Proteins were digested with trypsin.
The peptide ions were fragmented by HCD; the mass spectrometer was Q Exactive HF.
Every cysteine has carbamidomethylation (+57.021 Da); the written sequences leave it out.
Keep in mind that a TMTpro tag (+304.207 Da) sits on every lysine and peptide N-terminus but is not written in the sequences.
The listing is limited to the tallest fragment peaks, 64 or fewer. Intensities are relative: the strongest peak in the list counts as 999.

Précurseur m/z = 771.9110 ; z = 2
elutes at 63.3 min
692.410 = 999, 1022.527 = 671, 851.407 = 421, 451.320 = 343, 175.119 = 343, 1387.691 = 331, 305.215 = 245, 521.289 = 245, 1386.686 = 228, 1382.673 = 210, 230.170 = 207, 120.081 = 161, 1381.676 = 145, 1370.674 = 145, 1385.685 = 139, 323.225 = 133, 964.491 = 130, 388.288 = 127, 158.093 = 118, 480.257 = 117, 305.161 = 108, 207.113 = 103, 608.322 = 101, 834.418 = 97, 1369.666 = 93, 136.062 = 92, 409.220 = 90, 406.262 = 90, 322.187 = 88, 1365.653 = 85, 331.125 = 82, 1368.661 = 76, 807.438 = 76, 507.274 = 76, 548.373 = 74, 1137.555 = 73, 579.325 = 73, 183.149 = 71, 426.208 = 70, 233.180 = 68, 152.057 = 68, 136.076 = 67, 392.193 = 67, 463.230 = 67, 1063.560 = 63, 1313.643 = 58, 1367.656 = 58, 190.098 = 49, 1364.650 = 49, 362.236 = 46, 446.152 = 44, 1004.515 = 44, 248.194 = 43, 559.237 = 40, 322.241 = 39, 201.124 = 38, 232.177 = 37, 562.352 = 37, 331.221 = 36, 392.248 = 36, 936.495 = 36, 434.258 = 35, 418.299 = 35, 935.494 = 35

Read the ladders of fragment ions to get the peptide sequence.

The precursor at m/z 771.9110, charge 2+, has a neutral mass of 1541.807 Da.

y series | from C-terminus | start H2O + H+ (19.018):
y1 175.119: +156.101 = R
y2 322.187: +147.068 = F
y3 409.220: +87.033 = S
y4 480.257: +71.037 = A
y5 579.325: +99.068 = V
y6 692.410: +113.085 = L/I
y7 807.438: +115.028 = D
y8 935.494: +128.056 = Q
y9 1022.527: +87.033 = S
y10 1137.555: +115.028 = D
From the last y ion up to MH+: 405.26 = T with the terminal +304.21

The b series goes from the N-terminus, and its starting value is a proton (1.007):
b1 406.262: +405.255 = T with the terminal +304.21
b2 521.289: +115.027 = D
b3 608.322: +87.033 = S
b5 851.407: +243.085 = a gap that may be D + Q, or E + N, or G + W (this step gives no order)
b6 964.491: +113.084 = L/I
b7 1063.560: +99.069 = V

Match: TDSQDLVASFR, calculated mass 1541.801 Da. Note that the steps do not separate L from I.

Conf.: secure, 99%
Annotation:
F immonium 120.08
y1-NH3 158.09
y1 175.12
y2-NH3 305.16
tag ion 305.22
y2 322.19
int(DSQ) 331.13
y3-NH3 392.19
b1 406.26
y3 409.22
int(DSQD) 446.15
y4-NH3 463.23
y4 480.26
b2 521.29
y5 579.33
b3 608.32
y6 692.41
y7 807.44
b5 851.41
y8 935.49
a6 936.50
b6 964.49
y9-H2O 1004.52
y9 1022.53
b7 1063.56
y10 1137.56